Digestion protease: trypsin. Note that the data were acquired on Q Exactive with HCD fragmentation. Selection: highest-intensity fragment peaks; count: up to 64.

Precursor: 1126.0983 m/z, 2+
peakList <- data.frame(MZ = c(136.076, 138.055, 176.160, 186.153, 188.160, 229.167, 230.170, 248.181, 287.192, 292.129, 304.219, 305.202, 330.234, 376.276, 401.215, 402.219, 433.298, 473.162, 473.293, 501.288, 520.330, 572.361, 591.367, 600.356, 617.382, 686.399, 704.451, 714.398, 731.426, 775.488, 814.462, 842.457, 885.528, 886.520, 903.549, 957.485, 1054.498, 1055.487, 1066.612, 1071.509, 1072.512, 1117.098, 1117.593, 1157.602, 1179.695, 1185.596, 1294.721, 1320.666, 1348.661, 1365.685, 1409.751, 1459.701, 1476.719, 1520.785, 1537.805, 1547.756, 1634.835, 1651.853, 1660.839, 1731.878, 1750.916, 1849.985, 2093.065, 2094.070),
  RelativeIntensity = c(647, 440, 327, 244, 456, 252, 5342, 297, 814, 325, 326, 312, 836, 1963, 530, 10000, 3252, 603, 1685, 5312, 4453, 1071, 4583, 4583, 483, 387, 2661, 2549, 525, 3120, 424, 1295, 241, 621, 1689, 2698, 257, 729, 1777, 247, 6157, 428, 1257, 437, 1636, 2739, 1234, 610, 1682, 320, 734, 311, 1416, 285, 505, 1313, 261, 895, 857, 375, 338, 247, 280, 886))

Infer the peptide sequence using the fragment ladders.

The neutral mass is 2250.182 Da for the 2+ precursor at m/z 1126.0983.

The y series goes from the C-terminus, and its starting value is water plus a proton (19.018):
y1 376.276: +357.258 = K(+229.16)
y2 433.298: +57.022 = G
y3 520.330: +87.032 = S
y4 591.367: +71.037 = A
y5 704.451: +113.084 = L/I
y6 775.488: +71.037 = A
y7 903.549: +128.061 = Q
y8 1066.612: +163.063 = Y
y9 1179.695: +113.083 = L/I
y10 1294.721: +115.026 = D
y11 1409.751: +115.030 = D
y12 1537.805: +128.054 = Q
y13 1651.853: +114.048 = N
y14 1750.916: +99.063 = V
y15 1849.985: +99.069 = V
Step from the final y ion to the whole peptide (MH+): 401.20 = maybe D + G, after taking off the terminal +229.16; order not shown

b ions read from the N-terminal end; the starting point is a proton (1.007):
b1 287.192: +286.185 = G with the terminal +229.16
b2 402.219: +115.027 = D
b3 501.288: +99.069 = V
b4 600.356: +99.068 = V
b5 714.398: +114.042 = N
b6 842.457: +128.059 = Q
b7 957.485: +115.028 = D
b8 1072.512: +115.027 = D
b9 1185.596: +113.084 = L/I
b10 1348.661: +163.065 = Y
b11 1476.719: +128.058 = Q
b12 1547.756: +71.037 = A
b13 1660.839: +113.083 = L/I
b14 1731.878: +71.039 = A
From: last b ion; to: whole peptide (MH+ - H2O); difference: 501.30 = a gap, not read here

The match is [TMT6plex]-GDVVNQDDLYQALASGK[TMT6plex] (calculated mass 2250.190 Da). The masses do not tell L from I, so that choice is not read from the ladders.

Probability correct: 99%
Identified fragments:
- y1, 376.276
- y2, 433.298
- y3, 520.330
- y4, 591.367
- y5, 704.451
- y6, 775.488
- y7, 903.549
- y8, 1066.612
- y9, 1179.695
- y10, 1294.721
- y11, 1409.751
- y12, 1537.805
- y13, 1651.853
- y14, 1750.916
- y15, 1849.985
- b1, 287.192
- b2, 402.219
- b3, 501.288
- b4, 600.356
- b5, 714.398
- b6, 842.457
- b7, 957.485
- b8, 1072.512
- b9, 1185.596
- b10, 1348.661
- b11, 1476.719
- b12, 1547.756
- b13, 1660.839
- b14, 1731.878
- y7-NH3, 886.520
- y12-NH3, 1520.785
- y13-NH3, 1634.835
- b8-H2O, 1054.498
- b8-NH3, 1055.487
- b11-NH3, 1459.701
- a3, 473.293
- a4, 572.361
- a6, 814.462
- a9, 1157.602
- a10, 1320.666
- precursor-H2O++, 1117.098
- precursor-NH3++, 1117.593
- int YQ, 292.129
- int NQDD, 473.162
- immonium Y, 136.076
- cleaved tag, 230.170